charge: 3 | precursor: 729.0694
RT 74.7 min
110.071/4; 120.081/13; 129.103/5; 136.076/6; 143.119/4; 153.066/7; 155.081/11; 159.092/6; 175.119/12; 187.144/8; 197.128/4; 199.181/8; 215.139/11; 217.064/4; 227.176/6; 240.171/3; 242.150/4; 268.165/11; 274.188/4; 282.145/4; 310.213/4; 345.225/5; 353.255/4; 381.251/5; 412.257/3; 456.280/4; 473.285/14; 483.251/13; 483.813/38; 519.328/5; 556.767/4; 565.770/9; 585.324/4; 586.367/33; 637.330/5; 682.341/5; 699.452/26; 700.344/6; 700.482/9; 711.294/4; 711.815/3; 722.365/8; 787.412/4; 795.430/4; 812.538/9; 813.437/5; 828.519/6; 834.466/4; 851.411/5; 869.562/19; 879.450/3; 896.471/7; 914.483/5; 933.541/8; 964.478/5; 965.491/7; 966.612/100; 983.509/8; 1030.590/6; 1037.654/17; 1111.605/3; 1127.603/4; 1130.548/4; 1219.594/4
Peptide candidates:
  LTLQEDLTSM(ox)APGLIIQAVR (confidence 99%)
Modifications: oxidation on M10 | Molecular formula: C95H165N25O31S | Precursor error: +1.8 ppm | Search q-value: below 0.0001 | Organism: Scophthalmus maximus | Order not fixed by the main ion series: L1-T2, L3-Q4, S9-M10
Fragment ions: y9 = 966.612 | y9(2+) = 483.813 | y5 = 586.367 | y6 = 699.452 | y8 = 869.562 | y10 = 1037.654 | y4 = 473.285 | y1 = 175.119 | b2 = 215.139 | internal-PG = 155.081 | internal-PGL = 268.165 | y7 = 812.538 | a2 = 187.144 | internal-LI-CO = 199.181 | b9-H2O = 983.509 | b8-H2O = 896.471 | b6 = 700.344 | internal-LI = 227.176 | y3 = 345.225 | b8 = 914.483 | b7 = 813.437 | internal-PGLI = 381.251 | b6-H2O = 682.341 | y10(2+) = 519.328 | b4 = 456.280 | b2-H2O = 197.128 | b11 = 1219.594 | b5 = 585.324 | y2 = 274.188 | b10-H2O = 1130.548 | internal-LQ = 242.150 | b3-H2O = 310.213 | b7-H2O = 795.430 | internal-IQAV = 412.257

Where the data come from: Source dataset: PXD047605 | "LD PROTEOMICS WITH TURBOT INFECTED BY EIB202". Species: Scophthalmus maximus. The protease used was trypsin. These are HCD spectra acquired on Q Exactive HF.